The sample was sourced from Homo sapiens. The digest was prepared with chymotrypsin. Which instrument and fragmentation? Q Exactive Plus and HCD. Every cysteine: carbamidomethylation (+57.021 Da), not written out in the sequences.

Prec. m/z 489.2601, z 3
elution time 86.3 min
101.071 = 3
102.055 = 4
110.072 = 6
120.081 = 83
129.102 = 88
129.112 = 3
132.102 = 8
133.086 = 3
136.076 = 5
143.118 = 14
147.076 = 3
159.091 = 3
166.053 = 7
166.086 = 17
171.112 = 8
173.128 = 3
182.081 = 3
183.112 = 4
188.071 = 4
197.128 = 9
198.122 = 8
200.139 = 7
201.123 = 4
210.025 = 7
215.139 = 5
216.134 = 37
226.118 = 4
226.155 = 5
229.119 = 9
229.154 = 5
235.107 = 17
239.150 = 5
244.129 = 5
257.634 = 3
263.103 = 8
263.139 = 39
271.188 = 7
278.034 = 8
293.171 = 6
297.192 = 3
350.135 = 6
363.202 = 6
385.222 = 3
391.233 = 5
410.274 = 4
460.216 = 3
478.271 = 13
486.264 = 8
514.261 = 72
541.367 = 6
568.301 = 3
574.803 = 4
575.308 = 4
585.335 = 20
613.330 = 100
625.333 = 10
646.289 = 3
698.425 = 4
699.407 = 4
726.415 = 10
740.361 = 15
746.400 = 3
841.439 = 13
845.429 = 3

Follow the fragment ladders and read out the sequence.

From precursor m/z 489.2601 and charge 3+, the neutral mass comes to 1464.758 Da.

The y ions, taken from the C-terminus, build up from water plus a proton (19.018):
y1 166.086: +147.068 = F
y2 263.139: +97.053 = P
y3 391.233: +128.094 = K
y4 478.271: +87.038 = S
y5 625.333: +147.062 = F
y6 740.361: +115.028 = D
Mass difference, last y ion to MH+: 725.40 = an unresolved gap

We read the b series from the N-terminus, starting from a proton (1.007):
b? 385.222: +384.215 = an unresolved gap
b? 514.261: +129.039 = E
b? 613.330: +99.069 = V
b? 726.415: +113.085 = L/I
b? 841.439: +115.024 = D

Putting the steps together: <384.215>EVLDFSKPF. This is not a full sequence. L is written for L/I.

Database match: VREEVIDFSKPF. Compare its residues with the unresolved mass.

384.215 = VRE (calculated 384.212)
Whole peptide: calculated 1464.761 Da, measured 1464.758.

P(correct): 99%
Fragment matches: 166.086 is y1, 263.139 is y2, 391.233 is y3, 478.271 is y4, 625.333 is y5, 740.361 is y6, 385.222 is b3, 514.261 is b4, 257.634 is b4^2, 613.330 is b5, 726.415 is b6, 841.439 is b7, 239.150 is b2-NH3, 120.081 is b2-NH3^2, 486.264 is a4, 585.335 is a5, 198.122 is internal SK-H2O, 201.123 is internal EV-CO, 216.134 is internal SK, 226.155 is internal KP, 229.119 is internal EV, 235.107 is internal FS, 263.103 is internal DF, 350.135 is internal DFS, 363.202 is internal FSK, 102.055 is imm. E, 129.112 is imm. R